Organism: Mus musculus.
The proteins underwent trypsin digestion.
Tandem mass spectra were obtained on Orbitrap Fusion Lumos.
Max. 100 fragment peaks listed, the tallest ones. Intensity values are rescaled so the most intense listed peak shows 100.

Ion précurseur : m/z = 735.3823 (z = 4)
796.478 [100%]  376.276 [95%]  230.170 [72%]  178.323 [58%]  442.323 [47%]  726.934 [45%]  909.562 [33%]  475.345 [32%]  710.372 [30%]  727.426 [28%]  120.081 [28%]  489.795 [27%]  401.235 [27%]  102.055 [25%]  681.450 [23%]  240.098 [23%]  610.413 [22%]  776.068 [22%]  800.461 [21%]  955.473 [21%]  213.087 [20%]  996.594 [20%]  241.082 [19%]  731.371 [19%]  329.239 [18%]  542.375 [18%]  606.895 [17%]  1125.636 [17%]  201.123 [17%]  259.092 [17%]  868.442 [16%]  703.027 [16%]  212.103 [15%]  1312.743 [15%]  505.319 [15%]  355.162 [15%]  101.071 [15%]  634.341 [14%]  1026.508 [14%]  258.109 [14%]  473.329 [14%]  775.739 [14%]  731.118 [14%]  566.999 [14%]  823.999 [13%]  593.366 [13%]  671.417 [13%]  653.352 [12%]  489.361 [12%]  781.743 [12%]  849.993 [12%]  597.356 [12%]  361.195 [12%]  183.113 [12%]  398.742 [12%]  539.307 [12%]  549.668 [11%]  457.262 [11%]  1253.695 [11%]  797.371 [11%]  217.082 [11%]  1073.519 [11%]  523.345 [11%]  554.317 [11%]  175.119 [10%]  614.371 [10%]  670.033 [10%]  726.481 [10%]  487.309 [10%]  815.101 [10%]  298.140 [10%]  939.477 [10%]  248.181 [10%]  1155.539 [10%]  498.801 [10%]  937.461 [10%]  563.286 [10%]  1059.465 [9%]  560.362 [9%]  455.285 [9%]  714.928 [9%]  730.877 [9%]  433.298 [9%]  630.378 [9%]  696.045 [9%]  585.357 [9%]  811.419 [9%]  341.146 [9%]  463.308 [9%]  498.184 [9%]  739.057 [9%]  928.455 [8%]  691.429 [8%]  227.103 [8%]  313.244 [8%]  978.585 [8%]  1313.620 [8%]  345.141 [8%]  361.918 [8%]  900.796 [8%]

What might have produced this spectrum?
[TMT6plex]-VIPAADLSEQISTAGTEASGTGNM[Dioxidation]K[TMT6plex] [0.90]

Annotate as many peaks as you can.
immonium Q 101.07, immonium E 102.06, intact tag 230.17, internal-AAD 258.11, b1 329.24, internal-SEQ 345.14, internal-PAAD 355.16, y1 376.28, b2 442.32, y2 539.31, b4 610.41, y3 653.35, b5 681.45, y4 710.37, p-H2O++++ 730.88, b6 796.48, y5 811.42, y6 868.44, b7 909.56, y7-H2O 937.46, y7 955.47, b8-H2O 978.59, b8 996.59, y8 1026.51, b9 1125.64, b10 1253.70, y11 1313.62

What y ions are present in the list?
y1, y2, y3, y4, y5, y6, y7, y8 and y11.

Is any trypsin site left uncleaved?
No site was missed.

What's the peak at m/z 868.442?
m/z 868.442 is y6: the last 6 residues (GTGNMK), charge 1+.